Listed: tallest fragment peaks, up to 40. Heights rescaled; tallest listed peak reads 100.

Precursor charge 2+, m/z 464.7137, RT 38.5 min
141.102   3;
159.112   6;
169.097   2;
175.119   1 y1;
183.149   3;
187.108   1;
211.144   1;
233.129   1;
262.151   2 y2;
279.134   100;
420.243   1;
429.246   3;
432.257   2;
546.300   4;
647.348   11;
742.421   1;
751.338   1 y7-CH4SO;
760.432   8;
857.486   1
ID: LGSFM[Oxidation]DSR (highly likely)
Modified residues: oxidation on M5 | Chemical formula: C38H61N11O14S | Backbone bonds with an ion: 2 of 7 | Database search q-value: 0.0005 | From protein: ATPase BagB (bagB, I6Y498) | Protein's organism: Mycobacterium tuberculosis | Neutral mass: 927.413 Da | Stretches of unproven order: L1-D6
Likely co-fragmented peptide: APLTNAVSR (2+, m/z 464.76): b2 169.097, y4 432.257, y5 546.300, y6 647.348, y7 760.432, y8 857.486

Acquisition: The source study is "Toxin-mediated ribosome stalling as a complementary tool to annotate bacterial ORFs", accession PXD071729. The sample analysed here came from Mycobacterium tuberculosis H37Rv. Proteins were digested with trypsin. The mass spectrometer was Orbitrap Eclipse.